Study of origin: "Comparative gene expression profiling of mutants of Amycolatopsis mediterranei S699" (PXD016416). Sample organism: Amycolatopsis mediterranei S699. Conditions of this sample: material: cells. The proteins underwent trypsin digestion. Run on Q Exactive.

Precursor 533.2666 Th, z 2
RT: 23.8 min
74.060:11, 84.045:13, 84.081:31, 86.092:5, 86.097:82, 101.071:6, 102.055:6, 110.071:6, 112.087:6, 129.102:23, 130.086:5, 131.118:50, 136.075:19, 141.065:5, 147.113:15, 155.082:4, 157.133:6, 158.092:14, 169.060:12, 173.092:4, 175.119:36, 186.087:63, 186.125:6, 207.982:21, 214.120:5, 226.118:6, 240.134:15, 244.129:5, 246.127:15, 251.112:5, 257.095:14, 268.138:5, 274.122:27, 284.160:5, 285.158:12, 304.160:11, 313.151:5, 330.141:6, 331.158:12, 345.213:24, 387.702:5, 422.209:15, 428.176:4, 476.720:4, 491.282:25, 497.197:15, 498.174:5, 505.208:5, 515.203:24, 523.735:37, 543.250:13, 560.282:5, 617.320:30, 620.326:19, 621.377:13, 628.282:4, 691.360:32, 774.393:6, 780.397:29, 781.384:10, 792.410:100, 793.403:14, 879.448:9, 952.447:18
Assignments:
147.113	y1
491.282	y5
620.326	y6
691.360	y7
792.410	y8
952.447	y9
476.720	y9^2
274.122	b2
129.102	y1-18
130.086	y1-17
774.393	y8-18
387.702	y8-18^2
246.127	a2
74.060	immonium T
84.045	immonium E-18
84.081	immonium K-17
86.097	immonium L/I
102.055	immonium E
Best candidate: LC(cam)TAESGTVK
Confidence: confident, 99%
Close rivals: -
Bond coverage: 6 of 9 | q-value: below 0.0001 | Source protein: Rieske 2Fe-2S family protein (RAM_38825, A0A9R0P4S6) | Protein's organism: Amycolatopsis mediterranei